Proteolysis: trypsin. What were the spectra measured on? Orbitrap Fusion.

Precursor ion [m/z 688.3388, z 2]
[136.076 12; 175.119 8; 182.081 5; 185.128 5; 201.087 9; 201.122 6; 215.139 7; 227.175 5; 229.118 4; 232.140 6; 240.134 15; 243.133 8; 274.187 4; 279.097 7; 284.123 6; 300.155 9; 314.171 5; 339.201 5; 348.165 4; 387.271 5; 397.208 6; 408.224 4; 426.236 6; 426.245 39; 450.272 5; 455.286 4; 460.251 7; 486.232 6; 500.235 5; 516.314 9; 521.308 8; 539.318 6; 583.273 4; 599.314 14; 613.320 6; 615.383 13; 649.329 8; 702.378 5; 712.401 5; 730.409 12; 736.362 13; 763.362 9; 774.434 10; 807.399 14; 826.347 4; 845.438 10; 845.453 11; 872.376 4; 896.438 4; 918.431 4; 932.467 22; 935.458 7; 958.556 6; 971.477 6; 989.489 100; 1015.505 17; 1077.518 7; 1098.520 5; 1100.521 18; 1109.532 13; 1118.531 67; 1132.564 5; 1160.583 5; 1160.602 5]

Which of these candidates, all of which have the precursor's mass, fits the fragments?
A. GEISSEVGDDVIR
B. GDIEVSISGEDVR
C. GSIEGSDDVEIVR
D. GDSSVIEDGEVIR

The answer is C. Matched b and y fragment ions: 4 for A, 2 for B, 10 for C and 3 for D.

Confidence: very strong
Assignments: 175.119 (y1) | 201.122 (int. SI) | 215.139 (int. IE-28) | 229.118 (int. VE) | 240.134 (b3-18) | 243.133 (int. IE) | 274.187 (y2) | 300.155 (int. IEG) | 387.271 (y3) | 516.314 (y4) | 615.383 (y5) | 712.401 (y6-18) | 730.409 (y6) | 845.438 (y7) | 932.467 (y8) | 971.477 (y9-18) | 989.489 (y9) | 1100.521 (y10-18) | 1118.531 (y10)